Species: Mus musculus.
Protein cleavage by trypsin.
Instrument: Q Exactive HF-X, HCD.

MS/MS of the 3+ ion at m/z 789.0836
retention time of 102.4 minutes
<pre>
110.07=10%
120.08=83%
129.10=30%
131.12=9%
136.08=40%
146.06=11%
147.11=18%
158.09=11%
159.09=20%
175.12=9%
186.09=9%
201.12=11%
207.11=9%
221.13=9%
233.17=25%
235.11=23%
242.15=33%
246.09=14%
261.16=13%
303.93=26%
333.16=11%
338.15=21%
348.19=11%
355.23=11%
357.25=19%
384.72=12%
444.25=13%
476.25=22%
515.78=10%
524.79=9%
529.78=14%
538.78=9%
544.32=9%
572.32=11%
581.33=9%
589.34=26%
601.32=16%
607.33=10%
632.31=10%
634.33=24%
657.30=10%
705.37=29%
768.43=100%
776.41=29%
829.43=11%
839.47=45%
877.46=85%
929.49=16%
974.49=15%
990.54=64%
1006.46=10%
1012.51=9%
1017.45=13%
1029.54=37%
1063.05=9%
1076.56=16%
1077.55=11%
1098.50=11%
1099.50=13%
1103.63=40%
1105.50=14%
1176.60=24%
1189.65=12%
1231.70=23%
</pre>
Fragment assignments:
mz,ion
147.11,y_1
357.25,y_3
768.43,y_7
384.72,y_7(2+)
839.47,y_8
1029.54,y_9
1176.60,y_10
929.49,b_8
1076.56,b_9
538.78,b_9(2+)
1189.65,b_10
129.10,y_1-18
1012.51,y_9-17
529.78,b_9-18(2+)
120.08,imm(F)
159.09,imm(W)
Hits:
- ESKKEDLVFIFW[Trp->Kynurenin]APENAPLK (40%)
- something unlisted (60%)
Observed mass: 2364.229 Da